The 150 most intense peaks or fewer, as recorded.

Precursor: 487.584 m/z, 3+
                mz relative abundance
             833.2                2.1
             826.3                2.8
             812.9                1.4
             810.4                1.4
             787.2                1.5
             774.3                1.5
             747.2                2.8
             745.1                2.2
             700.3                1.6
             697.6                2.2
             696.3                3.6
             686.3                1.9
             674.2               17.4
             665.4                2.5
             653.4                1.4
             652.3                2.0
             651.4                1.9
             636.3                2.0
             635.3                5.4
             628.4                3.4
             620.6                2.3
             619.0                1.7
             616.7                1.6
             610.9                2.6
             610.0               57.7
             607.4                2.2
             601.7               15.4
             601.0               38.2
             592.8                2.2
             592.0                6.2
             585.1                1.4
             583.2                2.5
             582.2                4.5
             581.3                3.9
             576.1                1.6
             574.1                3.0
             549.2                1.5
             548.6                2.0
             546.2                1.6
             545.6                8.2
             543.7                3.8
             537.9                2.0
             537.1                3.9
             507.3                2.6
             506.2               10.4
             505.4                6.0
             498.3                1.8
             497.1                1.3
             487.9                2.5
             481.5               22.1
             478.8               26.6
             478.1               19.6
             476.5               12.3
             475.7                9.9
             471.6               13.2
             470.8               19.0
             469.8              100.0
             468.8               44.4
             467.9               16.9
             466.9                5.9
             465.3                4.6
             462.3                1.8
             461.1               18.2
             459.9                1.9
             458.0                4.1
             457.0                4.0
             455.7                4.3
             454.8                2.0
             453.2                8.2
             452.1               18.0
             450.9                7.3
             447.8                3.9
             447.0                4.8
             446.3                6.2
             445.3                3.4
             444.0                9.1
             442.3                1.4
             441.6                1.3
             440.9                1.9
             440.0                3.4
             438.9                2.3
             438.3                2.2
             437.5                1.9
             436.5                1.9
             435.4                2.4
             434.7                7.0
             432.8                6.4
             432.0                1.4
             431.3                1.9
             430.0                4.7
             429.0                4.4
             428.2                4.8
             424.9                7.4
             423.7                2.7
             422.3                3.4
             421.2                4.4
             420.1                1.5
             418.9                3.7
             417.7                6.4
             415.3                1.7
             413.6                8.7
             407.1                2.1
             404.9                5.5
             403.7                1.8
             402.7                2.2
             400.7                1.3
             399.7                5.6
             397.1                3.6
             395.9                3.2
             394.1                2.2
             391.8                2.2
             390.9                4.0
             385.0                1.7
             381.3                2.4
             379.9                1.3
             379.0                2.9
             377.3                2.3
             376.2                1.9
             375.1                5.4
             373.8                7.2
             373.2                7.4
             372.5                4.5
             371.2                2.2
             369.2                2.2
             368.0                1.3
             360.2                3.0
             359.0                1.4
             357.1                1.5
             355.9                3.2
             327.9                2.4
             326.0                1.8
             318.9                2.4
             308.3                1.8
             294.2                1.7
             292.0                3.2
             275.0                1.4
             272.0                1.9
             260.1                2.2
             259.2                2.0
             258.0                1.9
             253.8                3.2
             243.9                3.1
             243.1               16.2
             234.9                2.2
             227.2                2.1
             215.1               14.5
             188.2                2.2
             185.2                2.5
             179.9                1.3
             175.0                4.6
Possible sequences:
- LEQKEPTEMTVR [99%]
Chemical formula: C61H105N17O22S | Bond coverage: 7 of 11 | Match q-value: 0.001 | Observed mass: 1459.730 Da | Residues the ladder does not order: K4-E5, P6-T7, T10-R12
Peak identities:
  215.1 a2
  243.1 b2
  371.2 b3
  375.1 y3
  376.2 y3 isotope
  413.6 b7(2+)
  478.1 b8(2+)
  506.2 y4
  507.3 y4 isotope
  601.0 y10-H2O(2+)
  610.0 y10(2+)
  628.4 b5
  674.2 y11(2+)

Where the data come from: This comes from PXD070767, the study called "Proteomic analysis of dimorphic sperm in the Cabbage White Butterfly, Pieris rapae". Derived from Pieris rapae rapae. Conditions of this sample: health: wild-caught adult male. The protein sample was treated with trypsin for digestion. Spectra were recorded on Orbitrap Fusion Lumos using CID fragmentation. Fragment tolerance: 0.5 m/z.